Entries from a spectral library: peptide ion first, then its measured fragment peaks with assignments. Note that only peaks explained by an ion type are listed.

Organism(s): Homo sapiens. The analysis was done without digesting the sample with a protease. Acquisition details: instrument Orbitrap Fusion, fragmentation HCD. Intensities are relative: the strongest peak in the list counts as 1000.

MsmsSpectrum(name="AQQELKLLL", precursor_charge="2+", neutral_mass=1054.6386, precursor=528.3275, peaks={84.044: (174, "immonium E-H2O"), 84.081: (647, "immonium K-NH3"), 86.096: (1000, "immonium L/I"), 101.071: (105, "immonium Q"), 102.055: (56, "immonium E"), 132.102: (362, "y1"), 183.077: (193, "b2-NH3"), 200.103: (344, "b2"), 227.176: (55, "y2-H2O"), 245.186: (114, "y2"), 328.162: (64, "b3"), 355.271: (50, "LKL internal"), 371.193: (57, "QEL internal"), 406.237: (58, "b7^2+"), 419.773: (45, "y7-H2O^2+"), 428.779: (47, "y7^2+"), 457.204: (62, "b4"), 462.781: (206, "b8^2+"), 486.366: (52, "y4"), 519.815: (57, "prec-NH3^2+"), 570.288: (115, "b5"), 599.448: (55, "y5"), 728.491: (72, "y6"), 811.466: (352, "b7"), 839.525: (92, "y7-NH3"), 856.549: (273, "y7"), 924.557: (112, "b8")})
How sure: 99%

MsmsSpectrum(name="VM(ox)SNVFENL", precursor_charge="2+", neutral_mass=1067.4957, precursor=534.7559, peaks={84.044: (236, "immonium E-H2O"), 86.096: (1000, "immonium L/I"), 87.055: (160, "immonium N"), 102.055: (174, "immonium E"), 120.081: (918, "immonium F"), 132.102: (280, "y1"), 183.113: (59, "b2-CH4SO"), 202.083: (80, "SN internal"), 226.082: (76, "EN-H2O internal"), 229.118: (173, "y2-NH3"), 235.075: (74, "M(ox)S internal"), 244.093: (63, "EN internal"), 246.145: (373, "y2"), 247.111: (174, "b2"), 249.124: (61, "FE-CO internal"), 277.119: (122, "FE internal"), 301.152: (61, "SNV internal"), 349.118: (62, "M(ox)SN internal"), 375.188: (93, "y3"), 391.162: (60, "FEN internal"), 430.176: (86, "b4-H2O"), 448.186: (275, "b4"), 483.257: (65, "b5-CH4SO"), 505.230: (69, "y4-NH3"), 519.260: (107, "a5"), 522.256: (156, "y4"), 530.229: (69, "b5-NH3"), 547.255: (689, "b5"), 677.297: (89, "b6-NH3"), 694.324: (301, "b6"), 806.342: (98, "b7-NH3"), 823.366: (315, "b7"), 937.408: (202, "b8")})
How sure: 99%